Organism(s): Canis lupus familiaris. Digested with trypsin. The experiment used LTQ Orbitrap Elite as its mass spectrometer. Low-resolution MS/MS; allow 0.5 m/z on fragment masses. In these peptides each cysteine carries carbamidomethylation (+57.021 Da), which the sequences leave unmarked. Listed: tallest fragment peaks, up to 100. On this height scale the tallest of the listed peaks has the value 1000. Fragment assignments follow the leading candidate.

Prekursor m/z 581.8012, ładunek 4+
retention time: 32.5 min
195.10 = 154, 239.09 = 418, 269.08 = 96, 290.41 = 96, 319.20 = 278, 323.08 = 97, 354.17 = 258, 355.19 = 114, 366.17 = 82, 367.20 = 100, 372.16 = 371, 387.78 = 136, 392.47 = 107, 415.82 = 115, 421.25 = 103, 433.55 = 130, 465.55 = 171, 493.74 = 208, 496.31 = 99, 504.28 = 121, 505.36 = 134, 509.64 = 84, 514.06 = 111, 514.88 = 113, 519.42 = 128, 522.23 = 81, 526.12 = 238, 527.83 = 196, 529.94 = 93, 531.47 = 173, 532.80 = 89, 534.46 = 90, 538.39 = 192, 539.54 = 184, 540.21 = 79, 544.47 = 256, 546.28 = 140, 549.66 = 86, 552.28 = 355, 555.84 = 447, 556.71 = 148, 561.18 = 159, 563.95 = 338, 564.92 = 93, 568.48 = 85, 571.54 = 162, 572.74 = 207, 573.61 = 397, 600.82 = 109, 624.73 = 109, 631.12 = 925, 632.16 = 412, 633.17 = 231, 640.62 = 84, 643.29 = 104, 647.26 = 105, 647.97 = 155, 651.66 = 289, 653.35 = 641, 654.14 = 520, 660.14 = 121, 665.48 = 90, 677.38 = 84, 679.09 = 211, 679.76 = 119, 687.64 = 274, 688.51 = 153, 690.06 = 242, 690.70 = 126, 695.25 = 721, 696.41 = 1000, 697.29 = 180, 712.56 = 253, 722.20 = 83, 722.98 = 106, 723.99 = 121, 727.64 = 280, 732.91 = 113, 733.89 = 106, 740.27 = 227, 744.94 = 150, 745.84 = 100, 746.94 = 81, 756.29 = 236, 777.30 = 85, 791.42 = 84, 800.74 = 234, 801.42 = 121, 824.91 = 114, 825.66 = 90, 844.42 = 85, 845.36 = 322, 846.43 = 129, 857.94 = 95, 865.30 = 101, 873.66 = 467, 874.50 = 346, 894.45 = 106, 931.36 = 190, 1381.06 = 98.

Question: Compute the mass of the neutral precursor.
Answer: Subtract 1.00728 from the m/z and multiply the result by 4: 2323.176 Da.

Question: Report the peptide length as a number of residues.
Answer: Residue count: 21.

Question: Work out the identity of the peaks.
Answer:
239.09 b2
354.17 y3-H2O
367.20 b3
372.16 y3
531.47 b10^2 or y14^3
561.18 b5-H2O
563.95 y10^2
653.35 y18^3
695.25 y6
696.41 y12^2
824.91 y15^2
873.66 y16^2

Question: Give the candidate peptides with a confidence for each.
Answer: THKPDPGLSQHTSSRPPEPQK - confident, 99%

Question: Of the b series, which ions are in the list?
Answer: b2 and b3.

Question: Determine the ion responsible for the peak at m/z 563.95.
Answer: Identity of m/z 563.95: y10^2 - the last 10 residues (TSSRPPEPQK), charge 2+.

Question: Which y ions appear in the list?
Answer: y3, y6, y10, y12, y15, y16 and y18.

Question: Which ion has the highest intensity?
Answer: The peak at m/z 696.41 belongs to y12^2, i.e. the last 12 residues (QHTSSRPPEPQK), charge 2+.